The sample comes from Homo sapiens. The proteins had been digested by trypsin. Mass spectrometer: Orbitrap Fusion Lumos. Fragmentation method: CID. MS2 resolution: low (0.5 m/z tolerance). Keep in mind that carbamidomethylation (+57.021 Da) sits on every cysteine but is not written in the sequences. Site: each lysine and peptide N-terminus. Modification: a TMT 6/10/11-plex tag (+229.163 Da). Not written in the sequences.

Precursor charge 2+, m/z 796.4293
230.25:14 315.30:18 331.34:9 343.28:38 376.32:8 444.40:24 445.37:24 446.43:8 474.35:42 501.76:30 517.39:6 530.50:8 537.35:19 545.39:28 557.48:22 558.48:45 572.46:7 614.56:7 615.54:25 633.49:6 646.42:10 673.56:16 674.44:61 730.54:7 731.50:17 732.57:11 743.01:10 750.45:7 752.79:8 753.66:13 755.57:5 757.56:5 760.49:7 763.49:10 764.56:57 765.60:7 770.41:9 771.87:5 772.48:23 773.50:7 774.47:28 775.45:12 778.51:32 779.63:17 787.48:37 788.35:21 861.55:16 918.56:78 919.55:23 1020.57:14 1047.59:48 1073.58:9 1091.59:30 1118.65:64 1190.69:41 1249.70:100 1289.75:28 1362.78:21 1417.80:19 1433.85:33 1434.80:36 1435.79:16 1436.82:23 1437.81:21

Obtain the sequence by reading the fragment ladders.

The neutral mass of the precursor (m/z 796.4293, 2+) is 1590.844 Da.

From the C-terminus, the y series, with water plus one proton (19.018) as its origin:
y 572.46: +553.44 = a gap (residues unknown)
y 673.56: +101.10 = T
y 861.55: +187.99 = possibly G + M, or S + T (order not shown)
y 918.56: +57.01 = G
y 1047.59: +129.03 = E
y 1118.65: +71.06 = A
y 1249.70: +131.05 = M
Taking the last y ion from MH+ leaves 342.15 = L/I with the terminal +229.16

b ladder from the N-terminus, baseline proton = 1.007:
b1 343.28: +342.27 = L/I with the terminal +229.16
b2 474.35: +131.07 = M
b3 545.39: +71.04 = A
b4 674.44: +129.05 = E
b5 731.50: +57.06 = G
b7 919.55: +188.05 = possibly G + M, or S + T (order not shown)
b8 1020.57: +101.02 = T
b9 1091.59: +71.02 = A
b10 1190.69: +99.10 = V
b11 1289.75: +99.06 = V
b12 1417.80: +128.05 = Q
From the last b ion to the whole peptide (MH+, less water): 156.04 = R

Together the steps give LMAEG[188.05 Da]TAVVQR, with each open stretch written as its mass. Leu and Ile weigh the same, so both are written L.

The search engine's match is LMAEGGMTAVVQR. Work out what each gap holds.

- GM: calculated 188.062, observed 188.05
The whole peptide comes to 1590.842 Da, against 1590.844 measured.

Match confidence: 99%
Interpreted peaks: 315.30 a1, 343.28 b1, 474.35 b2, 517.39 a3, 545.39 b3, 572.46 y5, 646.42 a4, 673.56 y6, 674.44 b4, 731.50 b5, 760.49 a6, 770.41 b6-H2O, 787.48 precursor-H2O(2+), 861.55 y8, 918.56 y9, 919.55 b7, 1020.57 b8, 1047.59 y10, 1073.58 b9-H2O, 1091.59 b9, 1118.65 y11, 1190.69 b10, 1249.70 y12, 1289.75 b11, 1417.80 b12